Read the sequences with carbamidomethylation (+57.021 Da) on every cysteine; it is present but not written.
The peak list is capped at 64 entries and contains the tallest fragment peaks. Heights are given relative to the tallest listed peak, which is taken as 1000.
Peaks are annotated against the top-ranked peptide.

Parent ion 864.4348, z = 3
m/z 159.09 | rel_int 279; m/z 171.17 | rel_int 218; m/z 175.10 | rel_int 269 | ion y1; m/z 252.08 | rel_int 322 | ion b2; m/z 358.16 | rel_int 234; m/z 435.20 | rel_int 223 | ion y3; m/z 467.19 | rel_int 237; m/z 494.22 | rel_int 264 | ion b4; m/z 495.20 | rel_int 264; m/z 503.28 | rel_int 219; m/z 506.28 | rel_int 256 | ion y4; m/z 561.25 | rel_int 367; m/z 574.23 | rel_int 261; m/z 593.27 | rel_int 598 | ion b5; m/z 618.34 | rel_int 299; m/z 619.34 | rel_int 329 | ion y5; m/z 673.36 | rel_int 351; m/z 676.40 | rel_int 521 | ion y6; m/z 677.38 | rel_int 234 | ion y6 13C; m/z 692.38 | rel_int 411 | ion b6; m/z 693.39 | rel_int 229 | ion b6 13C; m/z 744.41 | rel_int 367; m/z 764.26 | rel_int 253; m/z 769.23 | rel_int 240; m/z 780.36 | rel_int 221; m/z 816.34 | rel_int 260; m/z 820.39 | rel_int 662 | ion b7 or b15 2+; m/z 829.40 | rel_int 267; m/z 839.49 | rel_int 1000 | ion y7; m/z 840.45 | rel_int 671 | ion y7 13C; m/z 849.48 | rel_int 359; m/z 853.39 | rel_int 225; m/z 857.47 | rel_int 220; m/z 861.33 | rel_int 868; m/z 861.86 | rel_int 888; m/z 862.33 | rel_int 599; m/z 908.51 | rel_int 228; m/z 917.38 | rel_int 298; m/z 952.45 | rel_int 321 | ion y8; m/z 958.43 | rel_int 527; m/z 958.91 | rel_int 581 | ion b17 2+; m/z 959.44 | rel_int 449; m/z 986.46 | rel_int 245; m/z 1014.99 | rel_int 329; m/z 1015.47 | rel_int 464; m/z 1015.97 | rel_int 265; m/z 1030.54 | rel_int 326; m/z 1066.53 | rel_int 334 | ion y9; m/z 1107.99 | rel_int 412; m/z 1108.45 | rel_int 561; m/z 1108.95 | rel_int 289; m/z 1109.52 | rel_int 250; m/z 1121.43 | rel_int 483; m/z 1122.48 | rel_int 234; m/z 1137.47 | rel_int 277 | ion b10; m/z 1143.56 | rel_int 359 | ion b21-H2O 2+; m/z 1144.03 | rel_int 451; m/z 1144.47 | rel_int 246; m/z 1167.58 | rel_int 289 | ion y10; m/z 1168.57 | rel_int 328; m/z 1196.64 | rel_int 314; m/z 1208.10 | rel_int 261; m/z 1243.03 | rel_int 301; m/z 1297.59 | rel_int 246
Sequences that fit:
#1 HNLEVVQMGEGTETNLYGLAFLR: 0.99
Elemental formula: C114H179N31O36S
Precursor mass error: -0.9 ppm
Cleavages seen: 14 of 22
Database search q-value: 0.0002
Protein match: FeS assembly protein SufD (Tery_4357, Q10WM5)
Residues: 290-312
Protein's organism: Trichodesmium erythraeum
Neutral mass: 2590.283 Da

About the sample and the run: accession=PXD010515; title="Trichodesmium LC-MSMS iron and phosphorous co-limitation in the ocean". Biological source: Trichodesmium erythraeum IMS101. Sample details: strain: IMS101. Cleaved with trypsin. Source instrument: Orbitrap Fusion. Fragment masses are of low resolution, good to about 0.5 m/z.